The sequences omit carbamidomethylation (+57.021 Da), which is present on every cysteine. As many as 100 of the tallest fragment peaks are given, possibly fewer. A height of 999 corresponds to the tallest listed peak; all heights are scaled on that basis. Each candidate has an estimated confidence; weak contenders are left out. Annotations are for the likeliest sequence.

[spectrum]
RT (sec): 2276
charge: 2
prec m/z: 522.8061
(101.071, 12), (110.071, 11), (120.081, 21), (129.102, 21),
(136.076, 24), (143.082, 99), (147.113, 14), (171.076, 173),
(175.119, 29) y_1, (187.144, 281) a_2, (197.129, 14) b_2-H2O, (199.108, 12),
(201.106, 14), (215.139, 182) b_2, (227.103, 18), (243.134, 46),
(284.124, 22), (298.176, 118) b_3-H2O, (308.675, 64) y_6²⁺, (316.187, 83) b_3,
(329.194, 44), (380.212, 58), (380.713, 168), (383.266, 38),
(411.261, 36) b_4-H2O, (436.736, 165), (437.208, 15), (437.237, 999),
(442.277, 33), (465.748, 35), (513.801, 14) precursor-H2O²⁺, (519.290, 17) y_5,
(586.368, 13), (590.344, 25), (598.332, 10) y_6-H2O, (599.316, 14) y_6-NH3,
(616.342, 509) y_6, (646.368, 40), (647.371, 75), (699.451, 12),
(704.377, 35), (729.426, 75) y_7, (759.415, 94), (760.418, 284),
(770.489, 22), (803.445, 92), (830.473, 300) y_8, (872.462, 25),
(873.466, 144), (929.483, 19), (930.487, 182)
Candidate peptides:
* TLTLPSSGLR (confidence 99%)
Modified residues: none
Monoisotopic mass: 1043.5975 Da
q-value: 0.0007
Protein match: Inhibin beta E chain (INHBE, P58166)
Residues: 170-179
Cleavage: one end was not made by the enzyme
Order not fixed by the main ion series: T1-L2, S6-L9

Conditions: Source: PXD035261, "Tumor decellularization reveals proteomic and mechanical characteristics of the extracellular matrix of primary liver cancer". The sample material stems from Homo sapiens. Protease for the digest: trypsin. Acquisition: HCD on Orbitrap Fusion Lumos.